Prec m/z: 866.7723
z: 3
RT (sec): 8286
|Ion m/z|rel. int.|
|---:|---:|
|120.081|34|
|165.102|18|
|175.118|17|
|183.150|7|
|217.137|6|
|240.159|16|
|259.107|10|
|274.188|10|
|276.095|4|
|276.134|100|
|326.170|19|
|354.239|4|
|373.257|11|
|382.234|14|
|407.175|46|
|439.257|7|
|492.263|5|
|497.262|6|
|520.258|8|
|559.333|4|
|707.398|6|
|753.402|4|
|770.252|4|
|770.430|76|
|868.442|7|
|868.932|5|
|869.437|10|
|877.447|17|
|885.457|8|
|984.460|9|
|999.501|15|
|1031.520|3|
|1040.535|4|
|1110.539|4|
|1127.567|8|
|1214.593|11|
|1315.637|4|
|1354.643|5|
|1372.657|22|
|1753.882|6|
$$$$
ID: RFQMIPLDPKGTSQNDPNWVVR
Reliability: 90%
PTMs: none
Calculated monoisotopic mass: 2597.3173 Da
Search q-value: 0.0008
Species: Homo sapiens
Precursor neutral mass: 2597.295 Da
Annotation: 120.081 (immonium F); 175.118 (y1); 274.188 (y2); 276.134 (int FQ); 326.170 (int PLD); 373.257 (y3); 407.175 (int FQM); 439.257 (int IPLD); 492.263 (b8-H2O(2+)); 520.258 (int FQMI); 559.333 (y4); 753.402 (y6-NH3); 770.430 (y6); 885.457 (y7); 999.501 (y8); 1110.539 (y9-NH3); 1127.567 (y9); 1214.593 (y10); 1315.637 (y11); 1354.643 (y12-H2O); 1372.657 (y12)

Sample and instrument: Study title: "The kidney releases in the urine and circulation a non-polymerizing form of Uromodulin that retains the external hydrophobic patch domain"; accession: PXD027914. The sample is from Homo sapiens. The sample: material: urine; method: Orbitrap Exploris 480, FAIMS 3 compensation voltages, 180 min gradient. enzyme=trypsin. Method used for fragmentation: HCD.